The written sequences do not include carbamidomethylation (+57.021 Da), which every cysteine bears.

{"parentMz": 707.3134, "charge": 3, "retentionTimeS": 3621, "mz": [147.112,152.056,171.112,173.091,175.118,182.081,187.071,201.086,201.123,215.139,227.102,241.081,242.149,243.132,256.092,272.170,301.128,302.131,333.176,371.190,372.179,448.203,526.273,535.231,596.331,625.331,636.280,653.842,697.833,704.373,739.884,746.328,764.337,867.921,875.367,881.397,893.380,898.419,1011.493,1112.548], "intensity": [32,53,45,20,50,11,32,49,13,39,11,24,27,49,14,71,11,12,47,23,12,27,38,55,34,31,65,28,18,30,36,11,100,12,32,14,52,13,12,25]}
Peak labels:
* 147.11 = y1
* 333.18 = y3
* 448.20 = y4
* 535.23 = y5
* 636.28 = y6
* 764.34 = y8
* 893.38 = y9
* 875.37 = y17^2
* 171.11 = b2
* 242.15 = b3
* 371.19 = b4
* 898.42 = b9
* 746.33 = y8-H2O
* 881.40 = b9-NH3
* 173.09 = internal AT
* 187.07 = internal GE
* 201.09 = internal AE
Suggested sequence: GLAEVQQDGEAEEGATSDGEK (prob. 0.99)
Modifications: none | Calculated monoisotopic mass: 2118.9189 Da | Precursor error: -0.3 ppm

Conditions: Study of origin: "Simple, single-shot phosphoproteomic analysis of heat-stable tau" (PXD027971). Species listed for the study: Macaca mulatta and Rattus norvegicus. Experimental condition: material: dorsolateral prefrontal cortex; time: 19.5 years of age; age group: aged, low tau phosphorylation; extract: heat-stable fraction, TiO2 phosphopeptide enrichment. The proteins were cleaved with trypsin. Note that the instrument was Q Exactive.